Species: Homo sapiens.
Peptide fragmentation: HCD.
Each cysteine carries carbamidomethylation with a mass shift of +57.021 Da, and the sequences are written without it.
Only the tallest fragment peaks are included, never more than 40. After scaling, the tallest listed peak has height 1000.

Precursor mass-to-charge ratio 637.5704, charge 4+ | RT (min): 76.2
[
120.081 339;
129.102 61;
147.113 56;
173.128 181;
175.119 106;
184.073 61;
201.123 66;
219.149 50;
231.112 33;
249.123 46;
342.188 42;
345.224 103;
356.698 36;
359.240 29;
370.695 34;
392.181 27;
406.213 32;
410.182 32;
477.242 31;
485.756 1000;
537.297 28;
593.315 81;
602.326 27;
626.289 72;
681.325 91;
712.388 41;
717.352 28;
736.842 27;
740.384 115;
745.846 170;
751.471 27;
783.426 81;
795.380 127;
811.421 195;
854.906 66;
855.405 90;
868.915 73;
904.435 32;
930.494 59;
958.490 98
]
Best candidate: ARNPPGFAFVEFEDPRDAADAVR (confidence 99%)
Molecular formula: C113H167N33O35; Theoretical neutral mass: 2546.2302 Da; Mass error: +8.7 ppm; Explained intensity: 77%; Protein match: Serine/arginine-rich splicing factor 3 (SRSF3, P84103); Species: Homo sapiens; Order not fixed by the main ion series: A1-N3, P4-G6, F12-D14, P15-R16, A18-D20, A21-V22
Assignments: 120.08 imm F, 175.12 y1, 342.19 b3, 345.22 y3, 370.70 b7 2+, 406.21 b8 2+, 477.24 y9-NH3 2+, 485.76 y9 2+, 593.32 b6, 602.33 y6, 626.29 int(PRDAAD), 681.33 y12 2+, 712.39 a7, 717.35 y7, 736.84 y13-H2O 2+, 740.38 b7, 745.85 y13 2+, 783.43 a8, 795.38 y14 2+, 811.42 b8, 868.92 y15 2+, 904.44 y16 2+, 930.49 a9, 958.49 b9